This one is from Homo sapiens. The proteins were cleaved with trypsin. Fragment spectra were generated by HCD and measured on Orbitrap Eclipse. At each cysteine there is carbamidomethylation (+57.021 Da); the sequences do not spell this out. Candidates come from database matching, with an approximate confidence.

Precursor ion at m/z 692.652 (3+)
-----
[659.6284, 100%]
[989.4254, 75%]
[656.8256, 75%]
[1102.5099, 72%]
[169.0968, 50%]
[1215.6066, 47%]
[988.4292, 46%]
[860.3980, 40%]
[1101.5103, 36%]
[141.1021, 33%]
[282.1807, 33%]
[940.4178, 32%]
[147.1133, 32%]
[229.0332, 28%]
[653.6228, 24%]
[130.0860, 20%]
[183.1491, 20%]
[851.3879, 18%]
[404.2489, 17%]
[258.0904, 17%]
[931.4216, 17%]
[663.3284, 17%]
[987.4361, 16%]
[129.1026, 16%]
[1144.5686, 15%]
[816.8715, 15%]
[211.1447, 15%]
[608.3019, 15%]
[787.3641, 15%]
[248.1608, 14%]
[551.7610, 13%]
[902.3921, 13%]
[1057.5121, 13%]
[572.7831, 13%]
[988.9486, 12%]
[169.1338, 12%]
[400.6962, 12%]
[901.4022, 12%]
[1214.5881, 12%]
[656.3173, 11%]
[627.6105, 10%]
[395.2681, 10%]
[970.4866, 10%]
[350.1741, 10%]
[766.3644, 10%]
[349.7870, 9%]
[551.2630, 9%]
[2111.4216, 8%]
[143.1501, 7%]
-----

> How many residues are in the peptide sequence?
Residue count: 20.

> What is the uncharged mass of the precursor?
2074.934 Da, which is the difference m/z − 1.00728 multiplied by 3.

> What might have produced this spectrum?
VPCSTSYHSSGLHSGDGVTK 99%

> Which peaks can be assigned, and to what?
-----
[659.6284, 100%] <y19³⁺>
[989.4254, 75%] <?>
[656.8256, 75%] <?>
[1102.5099, 72%] <?>
[169.0968, 50%] <?>
[1215.6066, 47%] <?>
[988.4292, 46%] <?>
[860.3980, 40%] <y17²⁺>
[1101.5103, 36%] <?>
[141.1021, 33%] <?>
[282.1807, 33%] <?>
[940.4178, 32%] <y18²⁺>
[147.1133, 32%] <y1>
[229.0332, 28%] <?>
[653.6228, 24%] <?>
[130.0860, 20%] <y1-NH3>
[183.1491, 20%] <?>
[851.3879, 18%] <y17-H2O²⁺>
[404.2489, 17%] <y4>
[258.0904, 17%] <?>
[931.4216, 17%] <y18-H2O²⁺>
[663.3284, 17%] <y7>
[987.4361, 16%] <?>
[129.1026, 16%] <y1-H2O>
[1144.5686, 15%] <y12>
[816.8715, 15%] <y16²⁺>
[211.1447, 15%] <?>
[608.3019, 15%] <?>
[787.3641, 15%] <?>
[248.1608, 14%] <y2>
[551.7610, 13%] <?>
[902.3921, 13%] <?>
[1057.5121, 13%] <y11>
[572.7831, 13%] <y12²⁺>
[988.9486, 12%] <y19²⁺>
[169.1338, 12%] <a2>
[400.6962, 12%] <y8²⁺>
[901.4022, 12%] <?>
[1214.5881, 12%] <?>
[656.3173, 11%] <?>
[627.6105, 10%] <?>
[395.2681, 10%] <?>
[970.4866, 10%] <y10>
[350.1741, 10%] <?>
[766.3644, 10%] <y15²⁺>
[349.7870, 9%] <?>
[551.2630, 9%] <?>
[2111.4216, 8%] <?>
[143.1501, 7%] <?>
-----